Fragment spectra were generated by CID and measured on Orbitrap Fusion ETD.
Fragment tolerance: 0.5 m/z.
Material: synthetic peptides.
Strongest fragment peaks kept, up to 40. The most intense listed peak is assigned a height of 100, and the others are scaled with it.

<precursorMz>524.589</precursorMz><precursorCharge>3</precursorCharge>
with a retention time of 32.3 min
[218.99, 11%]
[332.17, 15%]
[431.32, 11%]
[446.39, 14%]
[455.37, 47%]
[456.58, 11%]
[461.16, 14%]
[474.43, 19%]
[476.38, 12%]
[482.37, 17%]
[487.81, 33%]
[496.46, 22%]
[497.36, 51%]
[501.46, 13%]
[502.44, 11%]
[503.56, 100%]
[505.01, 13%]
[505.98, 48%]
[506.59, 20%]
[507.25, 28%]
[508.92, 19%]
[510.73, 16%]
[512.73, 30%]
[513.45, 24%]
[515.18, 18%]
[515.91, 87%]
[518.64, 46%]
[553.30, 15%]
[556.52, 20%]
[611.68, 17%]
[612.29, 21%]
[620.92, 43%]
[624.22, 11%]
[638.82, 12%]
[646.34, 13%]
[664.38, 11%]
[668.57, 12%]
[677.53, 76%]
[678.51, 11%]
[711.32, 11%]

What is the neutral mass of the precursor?
1570.745 Da, the result of (m/z minus 1.00728) times 3.

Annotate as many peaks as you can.
553.30 y(4); 624.22 y(5) +A; 711.32 y(6) +S; 455.37 y(8)^2 +PT; 505.98 y(9)^2 +T; 556.52 y(10)^2 +T; 620.92 y(11)^2 +E; 677.53 y(12)^2 +L; 218.99 b(2) +M(ox)A; 332.17 b(3) +L; 461.16 b(4) +E; 431.32 b(8)^2; 501.46 b(10)-H2O^2; 518.64 precursor-H2O^3

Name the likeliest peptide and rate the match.
M(ox)ALETTPTSAFLHH
Estimated probability: 99%

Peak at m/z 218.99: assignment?
The peak at m/z 218.99 is assigned to b(2), which represents the first 2 residues (MA), charge 1+.

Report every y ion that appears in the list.
y4, y5, y6, y8, y9, y10, y11 and y12.

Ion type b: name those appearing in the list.
b2, b3, b4 and b8.